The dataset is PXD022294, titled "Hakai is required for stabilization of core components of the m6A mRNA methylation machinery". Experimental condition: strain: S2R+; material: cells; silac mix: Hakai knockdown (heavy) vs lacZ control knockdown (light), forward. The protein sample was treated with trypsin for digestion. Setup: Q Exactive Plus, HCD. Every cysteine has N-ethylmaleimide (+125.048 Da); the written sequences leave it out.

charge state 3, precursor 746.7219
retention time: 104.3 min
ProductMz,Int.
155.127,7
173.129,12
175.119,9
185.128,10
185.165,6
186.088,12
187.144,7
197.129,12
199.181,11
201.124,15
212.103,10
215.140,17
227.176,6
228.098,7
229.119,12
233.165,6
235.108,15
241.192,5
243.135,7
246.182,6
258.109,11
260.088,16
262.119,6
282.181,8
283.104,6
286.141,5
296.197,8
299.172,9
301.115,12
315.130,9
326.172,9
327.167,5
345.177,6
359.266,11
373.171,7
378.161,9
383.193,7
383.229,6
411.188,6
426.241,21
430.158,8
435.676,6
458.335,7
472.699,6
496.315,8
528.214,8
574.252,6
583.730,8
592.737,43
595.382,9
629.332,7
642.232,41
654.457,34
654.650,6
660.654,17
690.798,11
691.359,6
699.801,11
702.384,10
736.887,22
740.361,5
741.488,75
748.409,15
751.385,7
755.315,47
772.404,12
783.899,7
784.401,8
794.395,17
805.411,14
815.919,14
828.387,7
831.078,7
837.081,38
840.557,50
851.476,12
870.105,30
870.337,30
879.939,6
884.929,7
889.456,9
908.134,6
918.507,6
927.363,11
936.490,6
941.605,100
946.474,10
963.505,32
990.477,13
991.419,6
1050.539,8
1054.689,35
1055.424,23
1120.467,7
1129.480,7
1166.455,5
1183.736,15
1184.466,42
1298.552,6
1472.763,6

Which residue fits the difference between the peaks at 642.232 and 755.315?
Delta = 113.083; match: leucine or isoleucine (L/I) (residue mass 113.084).

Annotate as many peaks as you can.
246.182 [y2], 359.266 [y3], 458.335 [y4], 654.457 [y6], 741.488 [y7], 840.557 [y8], 941.605 [y9], 1054.689 [y10], 1183.736 [y11], 642.232 [b6], 755.315 [b7], 378.161 [b7 2+], 870.337 [b8], 435.676 [b8 2+], 927.363 [b9], 1055.424 [b10], 528.214 [b10 2+], 1184.466 [b11], 592.737 [b11 2+], 699.801 [b13 2+], 991.419 [b10-CH4SO], 1120.467 [b11-CH4SO], 1166.455 [b11-H2O], 583.730 [b11-H2O 2+], 690.798 [b13-H2O 2+], 173.129 [int TV-CO], 186.088 [int GQ], 187.144 [int IT-CO], 197.129 [int PV], 201.124 [int TV], 215.140 [int IT], 229.119 [int ID], 243.135 [int EI], 258.109 [int QE], 286.141 [int IDG], 296.197 [int PVV], 299.172 [int GQI], 301.115 [int DGQ], 315.130 [int GQE], 383.229 [int VSPV], 430.158 [int DGQE]

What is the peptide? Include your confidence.
  HM[Oxidation]DGGQIDGQEITVSPVVLVK - high